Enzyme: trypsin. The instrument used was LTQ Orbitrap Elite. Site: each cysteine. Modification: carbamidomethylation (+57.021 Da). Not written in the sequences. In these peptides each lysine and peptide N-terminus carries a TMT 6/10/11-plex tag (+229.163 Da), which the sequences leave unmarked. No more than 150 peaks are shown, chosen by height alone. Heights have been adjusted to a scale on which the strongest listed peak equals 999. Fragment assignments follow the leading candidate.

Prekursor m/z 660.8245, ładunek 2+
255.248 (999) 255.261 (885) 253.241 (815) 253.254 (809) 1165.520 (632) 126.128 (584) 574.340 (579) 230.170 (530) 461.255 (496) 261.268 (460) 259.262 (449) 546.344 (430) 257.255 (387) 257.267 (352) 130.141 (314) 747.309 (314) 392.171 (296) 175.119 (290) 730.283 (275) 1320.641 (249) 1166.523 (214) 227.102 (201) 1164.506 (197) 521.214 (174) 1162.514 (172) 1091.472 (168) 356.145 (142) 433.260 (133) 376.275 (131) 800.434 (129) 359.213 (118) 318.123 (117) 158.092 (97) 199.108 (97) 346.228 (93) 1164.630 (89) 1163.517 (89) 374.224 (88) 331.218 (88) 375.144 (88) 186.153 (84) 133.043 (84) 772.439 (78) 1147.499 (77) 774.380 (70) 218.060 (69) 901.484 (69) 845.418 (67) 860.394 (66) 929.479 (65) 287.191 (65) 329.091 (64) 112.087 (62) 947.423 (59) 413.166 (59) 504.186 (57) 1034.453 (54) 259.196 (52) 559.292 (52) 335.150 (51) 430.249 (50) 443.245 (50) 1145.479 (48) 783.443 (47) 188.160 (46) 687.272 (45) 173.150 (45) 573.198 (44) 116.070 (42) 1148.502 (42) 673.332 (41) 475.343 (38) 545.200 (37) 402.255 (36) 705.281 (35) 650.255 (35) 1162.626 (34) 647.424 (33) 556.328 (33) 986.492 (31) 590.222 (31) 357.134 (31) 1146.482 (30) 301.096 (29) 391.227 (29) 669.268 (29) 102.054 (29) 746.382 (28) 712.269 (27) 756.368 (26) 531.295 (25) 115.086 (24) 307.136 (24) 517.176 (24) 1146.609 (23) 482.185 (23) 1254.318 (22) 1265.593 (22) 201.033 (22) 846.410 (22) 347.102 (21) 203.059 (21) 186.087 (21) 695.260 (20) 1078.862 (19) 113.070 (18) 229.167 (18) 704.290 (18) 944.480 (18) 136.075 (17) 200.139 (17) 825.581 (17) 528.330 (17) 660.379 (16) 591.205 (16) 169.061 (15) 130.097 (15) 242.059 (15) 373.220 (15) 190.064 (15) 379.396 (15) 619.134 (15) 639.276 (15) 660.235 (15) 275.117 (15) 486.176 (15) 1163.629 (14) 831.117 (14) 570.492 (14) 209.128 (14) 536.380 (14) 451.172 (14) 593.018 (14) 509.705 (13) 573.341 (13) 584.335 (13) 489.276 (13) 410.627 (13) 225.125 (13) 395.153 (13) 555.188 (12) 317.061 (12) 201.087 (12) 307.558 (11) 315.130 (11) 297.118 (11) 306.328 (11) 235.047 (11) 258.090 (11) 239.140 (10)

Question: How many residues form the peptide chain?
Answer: Peptide length = 10 residues.

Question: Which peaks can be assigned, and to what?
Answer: reporter at 126.13; b4 at 574.34; intact tag at 230.17; b3 at 461.26; a4 at 546.34; reporter at 130.14; y6 at 747.31; y3 at 392.17; y1 at 175.12; y6-NH3 at 730.28; parent at 1320.64; y4 at 521.21; internal-PEE at 356.15; a3 at 433.26; b6 at 800.43; y2-NH3 at 318.12; y1-NH3 at 158.09; a2 at 346.23; b2 at 374.22; y3-NH3 at 375.14; immonium C(cam) at 133.04; a6 at 772.44; a7 at 901.48; y7 at 860.39; b7 at 929.48; b1 at 287.19; internal-EGC-H2O at 329.09; immonium R-NH3 at 112.09; y8 at 947.42; internal-PEEG at 413.17; y4-NH3 at 504.19; y9 at 1034.45; a1 at 259.20; y2 at 335.15; b3-H2O at 443.25; internal-PEEGC at 573.20; y5 at 650.26; b4-H2O at 556.33; b8 at 986.49; immonium E at 102.05; internal-EGC at 347.10

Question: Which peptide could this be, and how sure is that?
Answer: GSSLPEEGCR
Certainty: near certain
Could also be: none in contention
Likely also present: EAENTAVK, charge 2, m/z 660.38; its peaks: y1 at 376.28; b2 at 430.25; y2 at 475.34; b3 at 559.29; y4 at 647.42; b4 at 673.33; b5 at 774.38; b6 at 845.42